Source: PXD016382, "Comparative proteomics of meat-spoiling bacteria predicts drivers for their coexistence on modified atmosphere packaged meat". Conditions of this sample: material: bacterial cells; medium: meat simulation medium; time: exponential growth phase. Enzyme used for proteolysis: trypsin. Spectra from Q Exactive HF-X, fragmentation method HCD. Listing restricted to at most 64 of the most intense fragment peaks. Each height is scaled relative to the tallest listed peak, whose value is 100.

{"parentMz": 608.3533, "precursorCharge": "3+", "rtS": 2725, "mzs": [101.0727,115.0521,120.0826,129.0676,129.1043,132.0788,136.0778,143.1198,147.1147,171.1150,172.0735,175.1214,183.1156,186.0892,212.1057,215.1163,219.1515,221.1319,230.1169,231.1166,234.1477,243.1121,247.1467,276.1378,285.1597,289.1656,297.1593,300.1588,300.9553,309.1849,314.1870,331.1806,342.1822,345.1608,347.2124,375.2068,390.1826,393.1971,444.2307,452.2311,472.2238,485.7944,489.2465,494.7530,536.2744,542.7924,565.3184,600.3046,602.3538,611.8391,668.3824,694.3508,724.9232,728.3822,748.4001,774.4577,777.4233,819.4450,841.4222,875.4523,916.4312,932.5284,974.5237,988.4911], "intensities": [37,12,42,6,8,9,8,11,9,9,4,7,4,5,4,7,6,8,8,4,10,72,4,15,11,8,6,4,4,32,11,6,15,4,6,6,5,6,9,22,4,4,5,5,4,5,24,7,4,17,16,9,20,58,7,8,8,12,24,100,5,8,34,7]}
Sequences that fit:
1. AGFVLIHDGARPLIESK - confident
PTMs: none
Chemical formula: C83H135N23O23
Monoisotopic mass: 1822.0101 Da
Intensity explained: 24%
Bond coverage: 8 of 16
Protein: 2-C-methyl-D-erythritol 4-phosphate cytidylyltransferase (ispD, A0A7Z8CZU1)
Position in protein: 100-116
Observed mass: 1822.038 Da
Peak labels: 120.0826 (F immonium), 101.0727 (a2), 724.9232 (y13^2), 611.8391 (y11^2), 668.3824 (y12^2), 276.1378 (b3), 234.1477 (y2), 147.1147 (y1), 774.4577 (y14^2), 129.1043 (y1-H2O), 129.0676 (b2), 347.2124 (a4), 375.2068 (b4), 485.7944 (y9^2), 602.3538 (prec-H2O^3)
Probably co-isolated: NGLLASLNSTAR (2+), giving 172.0735 (b2), 175.1214 (y1), 285.1597 (b3), 748.4001 (y7), 819.4450 (y8), 932.5284 (y9)